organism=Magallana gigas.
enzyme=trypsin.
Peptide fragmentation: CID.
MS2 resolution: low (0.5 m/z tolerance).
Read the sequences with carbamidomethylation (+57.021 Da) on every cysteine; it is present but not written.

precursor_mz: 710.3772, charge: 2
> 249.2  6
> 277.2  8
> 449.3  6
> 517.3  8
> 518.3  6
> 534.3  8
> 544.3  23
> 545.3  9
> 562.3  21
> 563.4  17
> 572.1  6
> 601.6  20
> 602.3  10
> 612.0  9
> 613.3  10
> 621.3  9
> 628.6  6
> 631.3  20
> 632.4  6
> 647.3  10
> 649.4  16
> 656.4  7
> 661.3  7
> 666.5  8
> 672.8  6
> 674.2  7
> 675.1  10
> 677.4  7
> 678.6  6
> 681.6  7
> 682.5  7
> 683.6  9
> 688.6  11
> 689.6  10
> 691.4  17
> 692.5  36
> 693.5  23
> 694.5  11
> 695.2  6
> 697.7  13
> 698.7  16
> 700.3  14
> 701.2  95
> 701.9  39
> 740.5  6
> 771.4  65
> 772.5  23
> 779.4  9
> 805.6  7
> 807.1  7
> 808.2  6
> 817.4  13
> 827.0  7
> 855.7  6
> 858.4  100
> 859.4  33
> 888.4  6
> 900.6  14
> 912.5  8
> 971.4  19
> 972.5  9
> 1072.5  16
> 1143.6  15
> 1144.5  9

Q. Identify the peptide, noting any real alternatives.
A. YLATLSPEEIQR, 0.99

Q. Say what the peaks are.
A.
ion	m/z
a2	249.2
b2	277.2
b4	449.3
a5	534.3
b5-H2O	544.3
y4	545.3
b5	562.3
a6	621.3
b6-H2O	631.3
b6-H2O isotope	632.4
b6	649.4
y5-H2O	656.4
y5	674.2
p-H2O++	701.2
y6	771.4
y6 isotope	772.5
y7	858.4
y7 isotope	859.4
y8	971.4
y8 isotope	972.5
y9	1072.5
y10	1143.6
y10 isotope	1144.5

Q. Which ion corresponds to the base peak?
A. The peak at m/z 858.4 is y7: the last 7 residues (SPEEIQR), charge 1+.

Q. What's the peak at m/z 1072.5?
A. For m/z 1072.5, the assignment is y9: the last 9 residues (TLSPEEIQR), charge 1+.